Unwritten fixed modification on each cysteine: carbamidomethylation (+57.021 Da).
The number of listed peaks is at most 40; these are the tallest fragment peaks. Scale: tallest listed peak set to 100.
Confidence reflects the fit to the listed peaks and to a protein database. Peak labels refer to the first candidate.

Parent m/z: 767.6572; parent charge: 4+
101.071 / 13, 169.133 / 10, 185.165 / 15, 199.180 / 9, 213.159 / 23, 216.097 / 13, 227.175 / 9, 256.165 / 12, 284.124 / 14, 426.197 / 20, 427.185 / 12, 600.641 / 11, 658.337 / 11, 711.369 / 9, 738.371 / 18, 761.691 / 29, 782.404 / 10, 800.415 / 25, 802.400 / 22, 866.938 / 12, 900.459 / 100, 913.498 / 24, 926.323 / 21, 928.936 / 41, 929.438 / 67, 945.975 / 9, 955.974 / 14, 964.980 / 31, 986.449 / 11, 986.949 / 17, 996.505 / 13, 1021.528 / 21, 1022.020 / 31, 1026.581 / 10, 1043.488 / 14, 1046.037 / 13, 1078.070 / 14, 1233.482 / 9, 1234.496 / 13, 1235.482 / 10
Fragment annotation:
m/z 738.371: y14++
m/z 802.400: y15++
m/z 900.459: y17++
m/z 600.641: y17+++
m/z 964.980: y18++
m/z 1021.528: y19++
m/z 1078.070: y20++
m/z 256.165: b3+
m/z 658.337: b7+
m/z 800.415: b9+
m/z 913.498: b10+
m/z 1026.581: b11+
m/z 955.974: y18-H2O++
m/z 711.369: b8-H2O+
m/z 782.404: b9-H2O+
m/z 199.180: int(IL-CO)
m/z 227.175: int(IL)
m/z 101.071: Q immonium
First choice: AAITEATAAILIEPVQGEGGVRPATPEFMK, 90%
Mods: none
Precursor mass error: -2.0 ppm
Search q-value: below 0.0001
Neutral mass: 3066.600 Da
Order taken from the database: A1-I3, T4-T7, P14-V15, G17-K30

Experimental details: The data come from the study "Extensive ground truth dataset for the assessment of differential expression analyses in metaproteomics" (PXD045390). The digesting enzyme was trypsin. Acquired on Orbitrap Exploris 480 with HCD.